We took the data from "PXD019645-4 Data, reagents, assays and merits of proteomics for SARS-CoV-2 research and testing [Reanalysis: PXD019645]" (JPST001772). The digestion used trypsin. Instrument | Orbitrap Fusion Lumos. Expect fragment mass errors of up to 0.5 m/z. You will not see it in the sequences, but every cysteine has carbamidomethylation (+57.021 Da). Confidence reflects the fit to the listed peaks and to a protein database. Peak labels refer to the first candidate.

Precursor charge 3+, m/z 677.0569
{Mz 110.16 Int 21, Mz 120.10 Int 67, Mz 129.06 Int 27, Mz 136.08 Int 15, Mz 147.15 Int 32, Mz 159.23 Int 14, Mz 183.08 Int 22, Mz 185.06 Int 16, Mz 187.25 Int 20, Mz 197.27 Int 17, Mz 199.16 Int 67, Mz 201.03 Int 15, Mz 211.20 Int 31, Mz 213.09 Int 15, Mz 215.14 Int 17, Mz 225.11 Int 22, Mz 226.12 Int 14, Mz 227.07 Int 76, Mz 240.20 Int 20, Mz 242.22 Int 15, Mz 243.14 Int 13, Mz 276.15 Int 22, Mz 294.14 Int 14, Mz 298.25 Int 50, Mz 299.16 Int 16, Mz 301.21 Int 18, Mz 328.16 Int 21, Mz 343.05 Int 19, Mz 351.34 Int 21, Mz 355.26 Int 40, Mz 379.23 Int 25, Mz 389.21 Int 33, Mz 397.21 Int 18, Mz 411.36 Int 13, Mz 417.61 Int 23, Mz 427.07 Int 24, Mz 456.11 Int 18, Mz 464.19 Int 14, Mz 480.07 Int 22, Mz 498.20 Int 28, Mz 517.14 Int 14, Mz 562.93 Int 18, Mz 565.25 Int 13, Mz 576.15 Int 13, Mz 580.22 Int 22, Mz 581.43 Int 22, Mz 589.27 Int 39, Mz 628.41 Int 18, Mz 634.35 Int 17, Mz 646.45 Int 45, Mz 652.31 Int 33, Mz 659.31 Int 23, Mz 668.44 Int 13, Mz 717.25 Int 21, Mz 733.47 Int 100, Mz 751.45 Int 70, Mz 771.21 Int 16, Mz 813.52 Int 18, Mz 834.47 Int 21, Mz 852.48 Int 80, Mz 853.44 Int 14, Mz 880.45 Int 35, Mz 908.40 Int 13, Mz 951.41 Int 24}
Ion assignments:
  147.15 y1
  276.15 y2
  389.21 y3
  646.45 y6
  733.47 y7
  880.45 y8
  242.22 b2
  355.26 b3
  227.07 b4^2
  565.25 b5
  652.31 b6
  751.45 b7
  852.48 b8
  129.06 y1-H2O
  225.11 b2-NH3
  634.35 b6-H2O
  834.47 b8-H2O
  589.27 y5 or y11^2
  951.41 y9 or y18^2
  120.10 imm F
  853.44 b8+i
Ranking: {"KLLPLSVTPEAFSGTVIEK": "99%"}
Modifications: none | Chemical formula: C94H157N21O28 | Precursor mass error: -0.9 ppm | Intensity explained: 49%